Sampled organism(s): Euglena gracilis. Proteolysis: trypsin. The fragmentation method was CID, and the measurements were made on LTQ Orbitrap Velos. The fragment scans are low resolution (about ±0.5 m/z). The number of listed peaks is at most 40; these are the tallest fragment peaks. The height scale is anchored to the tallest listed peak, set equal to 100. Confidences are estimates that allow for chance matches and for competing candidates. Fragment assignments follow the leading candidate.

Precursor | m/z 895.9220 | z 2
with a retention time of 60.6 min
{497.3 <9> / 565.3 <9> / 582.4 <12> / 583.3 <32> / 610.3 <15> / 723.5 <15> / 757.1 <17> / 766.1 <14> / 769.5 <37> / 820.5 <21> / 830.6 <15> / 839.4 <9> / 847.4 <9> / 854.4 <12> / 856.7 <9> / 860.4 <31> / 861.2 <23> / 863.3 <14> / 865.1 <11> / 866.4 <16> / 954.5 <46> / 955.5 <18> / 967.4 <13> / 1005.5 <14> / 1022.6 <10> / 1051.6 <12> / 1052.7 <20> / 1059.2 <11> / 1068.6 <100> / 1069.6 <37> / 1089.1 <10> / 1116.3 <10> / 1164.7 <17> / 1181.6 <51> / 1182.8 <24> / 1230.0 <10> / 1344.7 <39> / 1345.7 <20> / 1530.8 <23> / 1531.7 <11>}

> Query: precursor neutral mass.
Subtract 1.00728 from the m/z and multiply the result by 2: 1789.829 Da.

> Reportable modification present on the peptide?
No.

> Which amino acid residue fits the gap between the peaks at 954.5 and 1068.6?
That is a gap of 114.1, so it matches asparagine (N) (residue mass 114.0).

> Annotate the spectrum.
565.3	y_4-H2O+
582.4	a_5+
583.3	y_4+
610.3	b_5+
723.5	b_6+
757.1	y_13-H2O++
766.1	y_13++
769.5	y_6+
820.5	b_7-NH3+
830.6	y_14-H2O++
839.4	y_14++
866.4	y_7-NH3+
954.5	y_8+
955.5	y_8+ 13C
1005.5	b_9-NH3+
1022.6	b_9+
1051.6	y_9-NH3+ or a_10+
1068.6	y_9+
1069.6	y_9+ 13C
1181.6	y_10+
1182.8	y_10+ 13C
1344.7	y_11+
1345.7	y_11+ 13C
1530.8	y_13+
1531.7	y_13+ 13C

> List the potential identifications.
{"IFGEYLNANGESWYK": 0.99}

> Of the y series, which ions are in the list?
y4, y6, y8, y9, y10, y11, y13 and y14.

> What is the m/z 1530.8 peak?
Peak m/z 1530.8 -> y_13+: the last 13 residues (GEYLNANGESWYK), charge 1+.

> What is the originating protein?
Beta-1,3-glucan phosphorylase (LDP1, A0A8D4WZD9), residues 19 to 33.

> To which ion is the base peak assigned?
The signal at m/z 1068.6 is annotated y_9+: the last 9 residues (NANGESWYK), charge 1+.